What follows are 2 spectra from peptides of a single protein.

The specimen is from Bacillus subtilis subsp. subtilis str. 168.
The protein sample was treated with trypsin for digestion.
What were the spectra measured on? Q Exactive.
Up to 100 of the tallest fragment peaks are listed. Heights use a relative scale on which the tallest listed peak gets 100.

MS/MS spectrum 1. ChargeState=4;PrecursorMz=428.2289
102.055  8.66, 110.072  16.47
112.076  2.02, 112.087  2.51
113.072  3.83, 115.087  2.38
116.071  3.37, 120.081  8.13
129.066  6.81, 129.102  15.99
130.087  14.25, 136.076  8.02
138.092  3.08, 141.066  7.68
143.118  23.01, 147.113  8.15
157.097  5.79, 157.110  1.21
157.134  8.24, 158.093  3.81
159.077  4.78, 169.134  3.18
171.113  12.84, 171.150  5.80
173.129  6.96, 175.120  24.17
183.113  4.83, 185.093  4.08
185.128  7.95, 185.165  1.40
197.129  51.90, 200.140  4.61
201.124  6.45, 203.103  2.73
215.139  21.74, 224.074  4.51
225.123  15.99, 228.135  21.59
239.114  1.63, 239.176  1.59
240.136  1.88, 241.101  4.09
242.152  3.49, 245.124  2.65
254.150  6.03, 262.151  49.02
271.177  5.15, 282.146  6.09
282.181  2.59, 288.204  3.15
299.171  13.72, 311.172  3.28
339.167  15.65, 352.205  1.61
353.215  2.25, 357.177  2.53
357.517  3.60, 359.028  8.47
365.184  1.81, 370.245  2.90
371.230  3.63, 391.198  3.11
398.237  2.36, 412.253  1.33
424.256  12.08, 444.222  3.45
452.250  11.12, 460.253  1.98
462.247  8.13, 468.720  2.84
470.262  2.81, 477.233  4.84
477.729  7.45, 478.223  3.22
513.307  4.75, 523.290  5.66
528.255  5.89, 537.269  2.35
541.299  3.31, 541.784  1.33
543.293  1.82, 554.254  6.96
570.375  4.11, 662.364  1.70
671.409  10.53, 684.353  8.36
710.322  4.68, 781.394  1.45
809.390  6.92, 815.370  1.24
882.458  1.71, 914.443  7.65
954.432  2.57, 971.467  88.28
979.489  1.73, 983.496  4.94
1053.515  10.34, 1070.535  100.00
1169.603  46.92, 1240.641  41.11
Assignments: y1 at 175.12 | y2 at 262.15 | y3 at 391.20 | y4 at 528.26 | y5 at 684.35 | y7 at 914.44 | y8 at 971.47 | y9 at 1070.54 | y9+++ at 357.52 | y10 at 1169.60 | y11 at 1240.64 | b4 at 357.18 | b5 at 470.26 | b6 at 541.30 | y1-H2O at 157.11 | y1-NH3 at 158.09 | y2-NH3 at 245.12 | y8-NH3 at 954.43 | y8-H2O++ at 477.23 | y9-NH3 at 1053.52 | b2-H2O at 225.12 | b3-H2O at 282.15 | b4-H2O at 339.17 | b5-H2O at 452.25 | b6-H2O at 523.29 | a1 at 102.06 | a2 at 215.14 | a6 at 513.31 | int. VG-CO at 129.10 | int. GT-H2O at 141.07 | int. LG-CO at 143.12 | int. VG at 157.10 | int. LA-CO at 157.13 | int. GT at 159.08 | int. LG at 171.11 | int. LA at 185.13 | int. LGG at 228.14 | int. GLA at 242.15 | int. GGLA at 299.17 | int. GTER at 444.22 | H immonium at 110.07 | R-NH3 immonium at 112.09
Likeliest peptide: ELGGLAVVGTERHESR, probability 99%

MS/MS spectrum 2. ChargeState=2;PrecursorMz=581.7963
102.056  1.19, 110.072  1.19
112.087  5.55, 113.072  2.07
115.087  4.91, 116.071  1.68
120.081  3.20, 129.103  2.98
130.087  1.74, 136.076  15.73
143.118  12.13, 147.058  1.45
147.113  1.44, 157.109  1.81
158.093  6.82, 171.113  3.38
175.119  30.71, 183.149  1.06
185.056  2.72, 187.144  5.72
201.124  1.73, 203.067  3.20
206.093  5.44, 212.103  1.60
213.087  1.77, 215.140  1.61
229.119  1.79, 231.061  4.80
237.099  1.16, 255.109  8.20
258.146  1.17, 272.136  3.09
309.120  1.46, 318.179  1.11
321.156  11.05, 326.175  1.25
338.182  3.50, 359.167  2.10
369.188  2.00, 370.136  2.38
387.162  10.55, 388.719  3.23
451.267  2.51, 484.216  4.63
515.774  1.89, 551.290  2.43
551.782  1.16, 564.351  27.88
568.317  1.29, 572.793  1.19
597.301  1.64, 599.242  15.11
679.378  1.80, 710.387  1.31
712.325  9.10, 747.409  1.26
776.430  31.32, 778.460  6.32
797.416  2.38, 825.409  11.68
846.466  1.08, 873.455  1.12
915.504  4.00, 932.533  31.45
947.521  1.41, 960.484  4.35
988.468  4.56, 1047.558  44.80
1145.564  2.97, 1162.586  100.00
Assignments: y1 at 175.12 | y2 at 338.18 | y3 at 451.27 | y4 at 564.35 | y5 at 679.38 | y6 at 776.43 | y6++ at 388.72 | y7 at 932.53 | y8 at 1047.56 | b2 at 231.06 | b3 at 387.16 | b4 at 484.22 | b5 at 599.24 | b6 at 712.33 | b7 at 825.41 | b8 at 988.47 | y1-H2O at 157.11 | y1-NH3 at 158.09 | y2-NH3 at 321.16 | y7-NH3 at 915.50 | y8-NH3++ at 515.77 | b3-NH3 at 370.14 | a2 at 203.07 | a3 at 359.17 | a7 at 797.42 | a8 at 960.48 | precursor-H2O++ at 572.79 | precursor at 1162.59 | int. DL-CO at 201.12 | int. PD at 213.09 | int. DL at 229.12 | int. DR at 272.14 | int. DRP at 369.19 | R-NH3 immonium at 112.09 | Y immonium at 136.08
Likeliest peptide: DDRPDLIYR, probability 99%

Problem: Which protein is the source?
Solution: Protein translocase subunit SecA (secA, P28366).

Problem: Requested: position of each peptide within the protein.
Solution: DDRPDLIYR (401-409), ELGGLAVVGTERHESR (501-516).

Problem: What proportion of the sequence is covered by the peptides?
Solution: That is 25 of 841 residues, so 3%.